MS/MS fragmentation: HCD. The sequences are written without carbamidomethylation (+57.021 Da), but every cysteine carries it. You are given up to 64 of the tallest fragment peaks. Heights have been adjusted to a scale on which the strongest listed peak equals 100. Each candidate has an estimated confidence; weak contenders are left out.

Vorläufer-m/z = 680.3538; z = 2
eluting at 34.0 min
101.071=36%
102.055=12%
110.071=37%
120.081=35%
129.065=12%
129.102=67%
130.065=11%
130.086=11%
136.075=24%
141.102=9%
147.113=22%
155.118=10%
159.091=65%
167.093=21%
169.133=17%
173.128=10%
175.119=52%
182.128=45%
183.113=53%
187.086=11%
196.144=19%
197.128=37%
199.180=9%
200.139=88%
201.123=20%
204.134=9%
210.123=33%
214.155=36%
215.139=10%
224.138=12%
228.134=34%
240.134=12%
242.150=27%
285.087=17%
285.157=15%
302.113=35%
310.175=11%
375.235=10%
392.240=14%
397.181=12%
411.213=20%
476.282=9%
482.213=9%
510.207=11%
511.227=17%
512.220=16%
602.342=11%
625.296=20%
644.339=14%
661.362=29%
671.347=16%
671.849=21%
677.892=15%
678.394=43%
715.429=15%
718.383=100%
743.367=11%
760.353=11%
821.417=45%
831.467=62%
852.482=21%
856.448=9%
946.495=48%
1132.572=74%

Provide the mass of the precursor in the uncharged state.
Neutral mass: 1358.693 Da; formula: (m/z − 1.00728) × 2.

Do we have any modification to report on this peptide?
No, nothing to report.

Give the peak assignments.
101.071 is a1, 159.091 is Imm-W, 173.128 is internal-SI-CO, 175.119 is y1, 183.113 is internal-SI-H2O, 200.139 is a2, 201.123 is internal-SI, 210.123 is b2-H2O, 228.134 is b2, 302.113 is internal-WD, 375.235 is y3, 476.282 is y4, 511.227 is b4-H2O, 625.296 is b5-NH3, 644.339 is y6-NH3, 661.362 is y6, 671.347 is prec-H2O^2+, 671.849 is prec-H2O^2+ isotope, 718.383 is y7, 831.467 is y8, 946.495 is y9, 1132.572 is y10

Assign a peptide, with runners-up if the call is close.
1) QVWDLGGQTSIR 99%

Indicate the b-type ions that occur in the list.
b2.

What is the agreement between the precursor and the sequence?
The m/z calculates to 680.3544, so the error is -0.9 ppm.

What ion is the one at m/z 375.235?
Ion: y3. m/z: 375.235. Corresponds to the last 3 residues (SIR), charge 1+.

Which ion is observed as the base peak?
That peak, m/z 718.383, is y7: the last 7 residues (GGQTSIR), charge 1+.